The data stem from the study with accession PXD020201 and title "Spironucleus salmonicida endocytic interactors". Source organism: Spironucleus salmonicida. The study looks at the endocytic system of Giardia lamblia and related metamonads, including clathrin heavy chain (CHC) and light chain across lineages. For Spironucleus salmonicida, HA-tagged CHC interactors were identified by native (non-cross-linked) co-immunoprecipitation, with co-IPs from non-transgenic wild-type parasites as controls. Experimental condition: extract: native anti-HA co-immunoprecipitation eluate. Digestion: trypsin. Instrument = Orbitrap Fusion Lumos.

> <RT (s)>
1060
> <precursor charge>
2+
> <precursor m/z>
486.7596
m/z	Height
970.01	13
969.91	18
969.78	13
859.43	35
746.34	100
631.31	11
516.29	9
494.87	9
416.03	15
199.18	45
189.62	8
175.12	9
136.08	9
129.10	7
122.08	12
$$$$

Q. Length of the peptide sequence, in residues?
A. Length: 8 residues.

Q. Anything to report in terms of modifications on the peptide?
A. No modifications to list.

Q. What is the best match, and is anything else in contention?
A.
1) LLDDNVQR - firm, 99%

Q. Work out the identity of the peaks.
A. y1+ (175.12), a2+ (199.18), y4+ (516.29), y5+ (631.31), y6+ (746.34), y7+ (859.43)

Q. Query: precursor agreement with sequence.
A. The error is +1.1 ppm relative to the theoretical m/z of 486.7591.

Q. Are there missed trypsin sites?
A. Zero.